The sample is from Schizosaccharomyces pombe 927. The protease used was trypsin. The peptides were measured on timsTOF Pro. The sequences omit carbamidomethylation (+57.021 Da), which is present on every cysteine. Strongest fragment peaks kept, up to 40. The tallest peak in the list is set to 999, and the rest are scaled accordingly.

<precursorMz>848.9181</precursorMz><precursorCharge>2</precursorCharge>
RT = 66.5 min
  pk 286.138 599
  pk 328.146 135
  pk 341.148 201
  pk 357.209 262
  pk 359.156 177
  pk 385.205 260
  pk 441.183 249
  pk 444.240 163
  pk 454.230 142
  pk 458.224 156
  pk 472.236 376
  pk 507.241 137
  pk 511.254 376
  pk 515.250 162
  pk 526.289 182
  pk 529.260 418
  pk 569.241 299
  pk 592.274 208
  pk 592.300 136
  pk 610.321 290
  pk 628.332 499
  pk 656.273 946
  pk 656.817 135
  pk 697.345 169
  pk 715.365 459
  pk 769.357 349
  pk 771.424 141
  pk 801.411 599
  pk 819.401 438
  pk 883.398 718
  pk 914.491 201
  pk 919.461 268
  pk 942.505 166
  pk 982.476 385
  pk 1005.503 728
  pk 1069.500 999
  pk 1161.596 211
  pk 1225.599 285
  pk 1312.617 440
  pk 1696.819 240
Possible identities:
1. GIDVSGVSVNLSQM(+15.99)M(+15.99)K 99%
Modified residues: oxidation on M14 and oxidation on M15; Intensity explained: 78%; Bond coverage: 11 of 15; Protein match: Dihydrolipoyl dehydrogenase, mitochondrial (dld1, O00087); Position in protein: 113-128; Precursor neutral mass: 1695.822 Da; Order taken from the database: G1-D3, M14-K16
Marked peaks:
m/z 1069.500: y9
m/z 656.273: y5
m/z 1005.503: y9-CH4SO
m/z 883.398: y7
m/z 286.138: b3
m/z 628.332: b7
m/z 715.365: b8
m/z 1312.617: y12
m/z 819.401: y7-CH4SO
m/z 529.260: b6
m/z 982.476: y8
m/z 472.236: b5
m/z 511.254: b6-H2O
m/z 769.357: y6
m/z 569.241: y4
m/z 610.321: b7-H2O
m/z 1225.599: y11
m/z 385.205: b4
m/z 441.183: y3
m/z 1696.819: precursor
m/z 1161.596: y11-CH4SO
m/z 592.274: y5-CH4SO
m/z 359.156: int. DVSG
m/z 697.345: b8-H2O
m/z 454.230: b5-H2O
m/z 656.817: y12^2+